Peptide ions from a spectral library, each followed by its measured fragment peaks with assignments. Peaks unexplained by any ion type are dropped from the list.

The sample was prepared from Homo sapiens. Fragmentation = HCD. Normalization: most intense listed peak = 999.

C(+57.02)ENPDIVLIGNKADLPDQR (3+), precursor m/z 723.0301
175.119 166 y1
185.091 70 internal PD-CO
185.164 99 internal IV-CO
201.123 122 internal DI-CO
212.102 99 internal NP
213.086 305 internal PD
213.159 121 internal IV
229.118 105 internal DI
262.085 492 a2
272.070 45 b2-H2O
286.150 44 y2-NH3
290.079 418 b2
303.177 999 y2
326.170 404 internal PDI
327.129 74 internal NPD
404.122 291 b3
425.240 250 internal PDIV
440.212 124 internal NPDI
515.256 262 y4
538.326 172 internal PDIVL
557.287 85 y10²⁺
613.826 121 y11²⁺
628.340 456 y5
670.370 93 y12²⁺
719.903 102 y13²⁺
743.368 175 y6
776.439 65 y14²⁺
814.405 255 y7
882.487 173 y16²⁺
942.492 98 y8
1056.543 72 y9
1096.539 76 y10-NH3
1113.560 538 y10
1226.644 296 y11
1339.738 209 y12
1438.795 112 y13
Chance of being right: 0.99

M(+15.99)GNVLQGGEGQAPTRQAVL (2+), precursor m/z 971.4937
186.124 36 internal NV-CO
205.064 359 b2
214.119 36 internal NV
255.108 72 b3-CH4SO
271.140 45 internal GNV
291.112 79 a3
302.080 42 b3-NH3
319.107 473 b3
354.178 103 b4-CH4SO
390.181 422 a4
418.176 672 b4
467.263 86 b5-CH4SO
503.265 135 a5
514.232 80 b5-NH3
531.260 247 b5
586.363 53 y5
595.318 55 b6-CH4SO
642.293 65 b6-NH3
653.371 49 internal PTRQAV
659.318 104 b6
697.365 36 y14-H2O²⁺
716.346 42 b7
767.448 27 y7-NH3
784.467 516 y7
847.903 27 b17-NH3²⁺
855.502 247 y8
1040.585 322 y10
1158.525 64 b12
1169.626 87 y11
1226.648 200 y12
1266.651 53 y13-NH3
1283.671 999 y13
1393.731 84 y14-H2O
1394.707 200 y14-NH3
1411.731 867 y14
1507.794 38 y15-NH3
1524.813 553 y15
1623.888 107 y16
Chance of being right: 0.99

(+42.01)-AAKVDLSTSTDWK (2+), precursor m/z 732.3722
129.102 999 y1-H2O
130.086 61 y1-NH3
147.112 126 y1
159.091 131 imm. W
185.092 67 b2
200.139 399 internal AK
295.176 28 b3-H2O
313.186 144 b3
315.180 25 y2-H2O
316.163 51 y2-NH3
333.191 511 y2
384.259 46 a4
394.244 146 b4-H2O
412.254 310 b4
414.234 28 internal AKVD
448.219 64 y3
456.280 27 internal KVDL
527.276 133 b5
549.264 60 y4
631.818 29 y11-NH3²⁺
636.297 97 y5
640.329 142 y11²⁺
675.846 83 y12²⁺
709.379 27 b7-H2O
720.313 27 y6-NH3
723.371 57 precursor-H2O²⁺
737.345 92 y6
806.365 28 y7-H2O
824.375 246 y7
937.459 217 y8
1034.477 38 y9-H2O
1052.487 577 y9
1113.540 32 b11-H2O
1131.549 180 b11
1151.556 500 y10
1279.653 40 y11
Chance of being right: 0.99

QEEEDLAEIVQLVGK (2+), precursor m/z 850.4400
129.102 390 y1-H2O
130.086 105 y1-NH3
147.112 315 y1
186.124 113 y2-H2O
187.108 86 y2-NH3
200.139 661 internal VQ-CO
201.087 115 internal AE
204.134 999 y2
228.134 677 internal VQ
230.113 338 a2
240.097 312 b2-H2O
241.081 916 b2-NH3
242.149 125 internal QL
258.108 322 b2
259.093 268 internal EE
303.202 611 y3
314.170 281 internal LAE
341.216 437 internal IVQ
356.110 409 internal EED-H2O
369.141 126 b3-H2O
370.123 353 b3-NH3
374.118 336 internal EED
387.151 98 b3
416.287 414 y4
470.258 110 internal EIVQ
498.178 93 b4-H2O
499.170 99 b4-NH3
527.320 111 y5-NH3
544.341 329 y5
613.207 270 b5-H2O
614.197 450 b5-NH3
643.411 365 y6
727.280 99 b6-NH3
756.499 250 y7
798.314 87 b7-NH3
841.439 77 precursor-H2O²⁺
841.946 109 precursor-H2O²⁺ M+1
885.540 294 y8
926.365 305 b8-H2O
956.570 574 y9
1039.455 261 b9-H2O
1184.675 130 y11
1266.574 97 b11-H2O
Chance of being right: 0.99

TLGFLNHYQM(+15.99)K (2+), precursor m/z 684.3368
101.071 61 imm. Q
110.072 72 imm. H
120.081 170 imm. F
129.102 214 y1-H2O
130.086 49 y1-NH3
136.076 125 imm. Y
147.113 141 y1
187.144 999 a2
205.097 47 internal GF
215.139 309 b2
230.149 54 y2-CH4SO
272.160 198 b3
294.148 107 y2
391.236 81 a4
405.183 45 y3-NH3
419.230 74 b4
475.229 58 y7²⁺
521.272 62 y4-CH4SO
545.277 189 y9-CH4SO²⁺
577.277 352 y9²⁺
585.268 91 y4
601.819 59 y10-CH4SO²⁺
633.814 98 y10²⁺
652.344 346 precursor-CH4SO²⁺
658.331 45 y5-CH4SO
675.334 68 precursor-H2O²⁺
722.329 100 y5
772.373 71 y6-CH4SO
783.406 56 b7
836.367 154 y6
885.453 76 y7-CH4SO
946.467 48 b8
949.449 125 y7
1074.531 55 b9
1089.549 226 y9-CH4SO
1136.514 45 y9-NH3
1153.548 309 y9
Chance of being right: 0.90